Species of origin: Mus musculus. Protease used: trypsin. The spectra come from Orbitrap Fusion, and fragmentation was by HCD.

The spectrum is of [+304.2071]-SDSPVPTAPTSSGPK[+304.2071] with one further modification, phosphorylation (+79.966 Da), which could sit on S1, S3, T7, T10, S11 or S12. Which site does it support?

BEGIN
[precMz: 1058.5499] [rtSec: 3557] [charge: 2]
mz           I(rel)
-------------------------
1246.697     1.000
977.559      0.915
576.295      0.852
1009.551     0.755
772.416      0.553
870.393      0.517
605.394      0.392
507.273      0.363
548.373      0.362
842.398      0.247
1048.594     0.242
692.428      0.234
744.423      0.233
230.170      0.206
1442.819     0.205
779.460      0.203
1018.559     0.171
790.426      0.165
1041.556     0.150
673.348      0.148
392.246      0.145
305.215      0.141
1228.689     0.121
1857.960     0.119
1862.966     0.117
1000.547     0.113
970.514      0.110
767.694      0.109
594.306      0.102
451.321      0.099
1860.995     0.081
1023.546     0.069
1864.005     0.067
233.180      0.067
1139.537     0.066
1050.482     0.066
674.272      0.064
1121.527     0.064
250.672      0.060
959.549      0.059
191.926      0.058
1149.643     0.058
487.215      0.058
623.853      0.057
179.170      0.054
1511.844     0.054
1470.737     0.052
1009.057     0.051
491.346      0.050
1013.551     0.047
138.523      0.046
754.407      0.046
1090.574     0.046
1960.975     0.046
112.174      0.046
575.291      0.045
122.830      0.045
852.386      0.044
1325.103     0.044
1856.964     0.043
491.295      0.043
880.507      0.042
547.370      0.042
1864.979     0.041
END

site: S3 | peptide: [+304.2071]-SDS[+79.9663]PVPTAPTSSGPK[+304.2071]. Ion(s) b1 at 392.246 and b2 at 507.273: match for S3, no match for S1. There is a fit between b5 at 870.393, y10 at 1246.697 and y12 at 1442.819 and S3, and none between b5 at 870.393, y10 at 1246.697 and y12 at 1442.819 and T7. For b5 at 870.393, y7 at 977.559 and y10 at 1246.697, S3 gives a match and placement on T10 gives none.

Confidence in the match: almost certain, 99%
Fragment matches: {"y10": 1246.697, "y7": 977.559, "b3-H3PO4": 576.295, "prec-H3PO4(2+)": 1009.551, "b5-H3PO4": 772.416, "b5": 870.393, "y3": 605.394, "b2": 507.273, "y2": 548.373, "a5": 842.398, "y8": 1048.594, "y4": 692.428, "y12": 1442.819, "y5": 779.460, "b8-H3PO4": 1041.556, "b4-H3PO4": 673.348, "b1": 392.246, "whole tag": 305.215, "y10-H2O": 1228.689, "b7-H3PO4": 970.514, "y1": 451.321, "b8": 1139.537, "b7-H2O": 1050.482, "b3": 674.272, "b8-H2O": 1121.527, "y7-H2O": 959.549, "y9": 1149.643, "y10(2+)": 623.853, "y13-H3PO4": 1511.844, "b13-H3PO4": 1470.737, "b5-H2O": 852.386, "y6": 880.507}